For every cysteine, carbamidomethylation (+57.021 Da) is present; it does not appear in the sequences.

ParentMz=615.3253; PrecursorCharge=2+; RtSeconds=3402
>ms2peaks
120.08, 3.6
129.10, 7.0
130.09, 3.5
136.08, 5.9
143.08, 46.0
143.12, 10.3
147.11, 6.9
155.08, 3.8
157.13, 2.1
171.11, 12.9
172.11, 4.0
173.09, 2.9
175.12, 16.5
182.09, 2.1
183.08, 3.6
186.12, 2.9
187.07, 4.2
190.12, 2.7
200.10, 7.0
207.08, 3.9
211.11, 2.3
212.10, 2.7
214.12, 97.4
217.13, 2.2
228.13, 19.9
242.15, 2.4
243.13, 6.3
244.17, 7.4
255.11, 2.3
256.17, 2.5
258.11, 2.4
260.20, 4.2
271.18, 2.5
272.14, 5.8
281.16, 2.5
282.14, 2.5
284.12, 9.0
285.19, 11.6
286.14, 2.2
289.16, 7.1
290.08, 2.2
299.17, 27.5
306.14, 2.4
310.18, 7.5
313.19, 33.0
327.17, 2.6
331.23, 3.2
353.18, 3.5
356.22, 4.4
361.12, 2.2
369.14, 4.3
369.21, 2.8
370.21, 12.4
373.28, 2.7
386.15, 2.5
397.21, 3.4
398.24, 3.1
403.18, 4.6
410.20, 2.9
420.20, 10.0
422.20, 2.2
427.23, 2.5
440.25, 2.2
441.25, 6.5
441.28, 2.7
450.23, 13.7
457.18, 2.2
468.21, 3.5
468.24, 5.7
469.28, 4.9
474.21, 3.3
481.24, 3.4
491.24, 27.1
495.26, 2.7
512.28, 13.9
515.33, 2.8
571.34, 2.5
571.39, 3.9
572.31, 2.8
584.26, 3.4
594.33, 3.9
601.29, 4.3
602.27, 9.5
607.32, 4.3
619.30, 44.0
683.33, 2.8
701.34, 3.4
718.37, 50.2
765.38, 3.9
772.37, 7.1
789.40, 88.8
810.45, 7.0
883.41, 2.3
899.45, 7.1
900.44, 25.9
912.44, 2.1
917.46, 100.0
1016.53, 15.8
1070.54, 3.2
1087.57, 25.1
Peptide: (carb)-VAVQAVQAMNR
P(correct): 0.99
PTMs: carbamylation on the N-terminus; Molecular formula: C50H88N18O16S; Share of listed intensity explained: 76%; Bond coverage: 10 of 10; Protein match: Guanylate kinase (GUK1, Q16774); Residues: 86-96; Precursor neutral mass: 1228.636 Da; Order not fixed by the main ion series: none
Interpreted peaks: {"b1": 143.08, "internal AV-CO": 143.12, "internal AV": 171.11, "internal QA-CO": 172.11, "y1": 175.12, "a2": 186.12, "internal QA": 200.10, "b2": 214.12, "internal VQ": 228.13, "y2-NH3": 272.14, "a3": 285.19, "y2": 289.16, "internal AVQ": 299.17, "b3": 313.19, "internal AVQA": 370.21, "internal VQAV": 398.24, "y3-NH3": 403.18, "y3": 420.20, "internal QAVQ": 427.23, "b4": 441.25, "y4-NH3": 474.21, "y4": 491.24, "b5-NH3": 495.26, "b5": 512.28, "y5-NH3": 602.27, "y5": 619.30, "y6-NH3": 701.34, "y6": 718.37, "y7-NH3": 772.37, "y7": 789.40, "b8": 810.45, "y8-NH3": 900.44, "y8": 917.46, "y9": 1016.53, "y10-NH3": 1070.54, "y10": 1087.57}

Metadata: Source organism: Homo sapiens. Sample conditions: clinical group: histologically normal; time: adult; material: CD4+ T cells; extract: basic reversed-phase peptide fractionation; method: basic reversed-phase fractionation, LTQ Orbitrap Elite; fraction: 11. Proteolysis: trypsin. Precursors were fragmented using HCD.